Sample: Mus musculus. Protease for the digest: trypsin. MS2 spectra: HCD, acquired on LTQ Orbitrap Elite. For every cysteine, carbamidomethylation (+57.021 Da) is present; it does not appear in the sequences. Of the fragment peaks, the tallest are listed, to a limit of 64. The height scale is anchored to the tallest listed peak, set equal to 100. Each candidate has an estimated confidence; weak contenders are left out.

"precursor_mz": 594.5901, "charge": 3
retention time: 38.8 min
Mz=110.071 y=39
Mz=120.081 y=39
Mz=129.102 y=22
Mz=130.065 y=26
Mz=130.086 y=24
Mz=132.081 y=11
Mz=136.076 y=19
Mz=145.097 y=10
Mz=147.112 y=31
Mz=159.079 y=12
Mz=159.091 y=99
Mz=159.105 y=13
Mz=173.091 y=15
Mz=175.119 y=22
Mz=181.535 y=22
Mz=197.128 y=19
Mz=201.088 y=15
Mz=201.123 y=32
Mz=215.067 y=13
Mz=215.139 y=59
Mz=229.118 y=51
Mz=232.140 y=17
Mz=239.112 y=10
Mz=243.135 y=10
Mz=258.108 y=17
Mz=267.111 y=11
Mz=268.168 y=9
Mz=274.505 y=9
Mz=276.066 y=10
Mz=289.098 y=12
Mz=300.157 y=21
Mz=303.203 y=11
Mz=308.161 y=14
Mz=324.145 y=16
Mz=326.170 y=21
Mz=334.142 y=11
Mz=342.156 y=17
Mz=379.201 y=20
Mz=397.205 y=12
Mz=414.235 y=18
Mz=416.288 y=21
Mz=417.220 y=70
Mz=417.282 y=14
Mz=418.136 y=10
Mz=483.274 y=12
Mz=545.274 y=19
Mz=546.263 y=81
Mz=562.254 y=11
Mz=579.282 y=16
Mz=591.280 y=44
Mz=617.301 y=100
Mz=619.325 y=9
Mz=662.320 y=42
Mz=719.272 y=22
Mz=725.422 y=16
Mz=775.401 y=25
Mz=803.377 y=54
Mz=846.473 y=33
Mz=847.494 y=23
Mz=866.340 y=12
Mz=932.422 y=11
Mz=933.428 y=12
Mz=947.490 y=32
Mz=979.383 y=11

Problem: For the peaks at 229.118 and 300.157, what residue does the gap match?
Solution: It works out to 71.039, which fits alanine (A) (residue mass 71.037).

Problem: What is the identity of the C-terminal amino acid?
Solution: It is arginine (R).

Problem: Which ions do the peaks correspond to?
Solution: 120.081 (immonium F), 159.091 (immonium W), 175.119 (y1), 201.123 (a2), 229.118 (b2), 232.140 (y2), 258.108 (internal AEG), 300.157 (b3), 334.142 (internal AFD), 417.220 (y4), 418.136 (internal CQE), 546.263 (y5), 562.254 (b5), 617.301 (y6), 803.377 (y7), 932.422 (y8), 933.428 (y8 13C), 979.383 (b8)

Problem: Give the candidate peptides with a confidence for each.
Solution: {"VEAFDCQEWAEGQGR": "99%"}

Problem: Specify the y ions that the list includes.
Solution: y1, y2, y4, y5, y6, y7 and y8.

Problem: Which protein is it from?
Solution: Acetyl-coenzyme A thioesterase (Acot12, Q9DBK0), residues 266 to 280.

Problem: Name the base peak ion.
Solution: You are looking at y6 at m/z 617.301, which corresponds to the last 6 residues (AEGQGR), charge 1+.